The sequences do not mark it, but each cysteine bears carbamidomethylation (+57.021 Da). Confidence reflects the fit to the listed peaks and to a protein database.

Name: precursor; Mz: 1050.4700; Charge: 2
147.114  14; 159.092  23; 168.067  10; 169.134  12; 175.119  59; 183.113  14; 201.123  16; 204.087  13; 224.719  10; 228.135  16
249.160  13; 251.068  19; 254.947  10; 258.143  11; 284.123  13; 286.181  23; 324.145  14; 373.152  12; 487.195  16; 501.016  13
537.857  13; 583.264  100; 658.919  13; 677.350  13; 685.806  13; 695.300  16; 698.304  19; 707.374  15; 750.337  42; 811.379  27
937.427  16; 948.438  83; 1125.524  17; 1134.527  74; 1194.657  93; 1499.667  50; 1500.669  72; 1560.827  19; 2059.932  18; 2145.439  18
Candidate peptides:
1. LNWGEPMHWHLDMYNR via the M+1 peak (prob. 75%)
2. LN[Deamidated]WGEPMHWHLDMYNR (prob. 15%)
The extra dalton could be deamidation or an isotope peak.
From protein: NADH dehydrogenase [ubiquinone] 1 beta subcomplex subunit 8, mitochondrial (NDUFB8, O95169); Location: 99-114; Protein's organism: Homo sapiens
Explained peaks, assuming the first: 175.119 (y1 +R), 583.264 (y4 +MYN), 698.304 (y5 +D), 811.379 (y6 +L), 948.438 (y7 +H), 1134.527 (y8 +W), 1499.667 (y11 +PMH), 750.337 (y11(2+)), 228.135 (b2 +LN), 284.123 (internal GEP), 324.145 (internal HW), 373.152 (internal WGE), 487.195 (internal NWGE), 159.092 (W immonium), 1500.669 (y11 iso1)

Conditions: The sample material stems from Homo sapiens. Colon mucosa biopsies from ulcerative colitis patients (non-inflamed tissue) and healthy controls were profiled by label-free proteomics to study the host-microbial interacting surface. Ten patients and ten controls were sampled, and each biopsy was analysed in technical triplicate in one batch. Conditions of this sample: material: colon mucosa biopsy (sigmoid); clinical group: healthy control; method: nanoLC C18, Q Exactive Plus, positive DDA, label-free. The protease used was trypsin. Fragmented by HCD.